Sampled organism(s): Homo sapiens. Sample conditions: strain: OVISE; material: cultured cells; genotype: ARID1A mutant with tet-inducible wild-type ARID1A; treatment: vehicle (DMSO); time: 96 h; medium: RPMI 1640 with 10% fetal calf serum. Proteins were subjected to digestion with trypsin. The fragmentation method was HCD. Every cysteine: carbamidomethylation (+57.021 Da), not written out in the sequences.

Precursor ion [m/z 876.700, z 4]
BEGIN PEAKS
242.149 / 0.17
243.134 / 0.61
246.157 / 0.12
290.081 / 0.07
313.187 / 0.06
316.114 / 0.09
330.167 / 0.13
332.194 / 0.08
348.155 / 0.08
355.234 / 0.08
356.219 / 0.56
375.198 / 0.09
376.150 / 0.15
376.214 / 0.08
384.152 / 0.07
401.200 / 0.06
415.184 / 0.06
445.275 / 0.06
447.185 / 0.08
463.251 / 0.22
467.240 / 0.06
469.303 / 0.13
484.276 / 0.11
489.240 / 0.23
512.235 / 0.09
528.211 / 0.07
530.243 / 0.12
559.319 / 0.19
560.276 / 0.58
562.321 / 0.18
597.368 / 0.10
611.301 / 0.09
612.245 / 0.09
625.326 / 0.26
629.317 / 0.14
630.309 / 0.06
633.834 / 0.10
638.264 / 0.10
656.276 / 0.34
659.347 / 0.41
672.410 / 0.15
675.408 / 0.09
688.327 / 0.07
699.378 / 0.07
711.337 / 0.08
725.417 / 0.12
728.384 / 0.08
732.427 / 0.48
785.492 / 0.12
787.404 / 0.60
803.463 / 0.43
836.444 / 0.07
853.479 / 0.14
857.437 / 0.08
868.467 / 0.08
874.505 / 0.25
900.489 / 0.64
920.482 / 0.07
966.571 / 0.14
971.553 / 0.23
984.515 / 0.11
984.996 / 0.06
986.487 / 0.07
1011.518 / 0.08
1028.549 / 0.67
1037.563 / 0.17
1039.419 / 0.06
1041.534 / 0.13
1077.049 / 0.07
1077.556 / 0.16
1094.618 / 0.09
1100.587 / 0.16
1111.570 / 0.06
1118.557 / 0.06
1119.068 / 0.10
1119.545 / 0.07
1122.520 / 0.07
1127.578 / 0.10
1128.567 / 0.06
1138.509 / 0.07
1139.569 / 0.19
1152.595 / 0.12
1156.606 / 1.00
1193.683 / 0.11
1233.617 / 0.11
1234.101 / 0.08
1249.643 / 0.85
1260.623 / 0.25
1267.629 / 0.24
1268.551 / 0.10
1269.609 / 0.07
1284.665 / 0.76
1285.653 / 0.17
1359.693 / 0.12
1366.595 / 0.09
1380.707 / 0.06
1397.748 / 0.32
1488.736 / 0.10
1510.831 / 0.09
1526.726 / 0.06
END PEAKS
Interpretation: TLDAEVVEKPAKEETVVENATPDYAAGLVSTQK at M+1, probability 90%
Modified residues: none; Molecular formula: C152H248N38O56; Share of listed intensity explained: 29%; Observed mass: 3502.771 Da (M+1 peak); Order not shown by the fragments: T1-D3, E8-E18, S30-K33
Assignments: 242.15 AGL internal, 313.19 AAGL internal, 316.11 DAE internal, 330.17 b3, 376.15 PDY internal, 401.20 b4, 415.18 DAEV internal, 447.19 PDYA internal, 463.25 y4, 512.24 b5-18, 530.24 b5, 562.32 y5, 611.30 b6-18, 625.33 y12^2, 629.32 b6, 675.41 y6, 728.38 b7, 732.43 y7, 803.46 y8, 874.51 y9, 984.52 b18^2, 1037.56 y10, 1041.53 b19^2, 1077.05 b20^2, 1077.56 b20^2 iso1, 1119.07 b21-17^2, 1127.58 b21^2, 1152.60 y11, 1233.62 b23^2, 1249.64 y12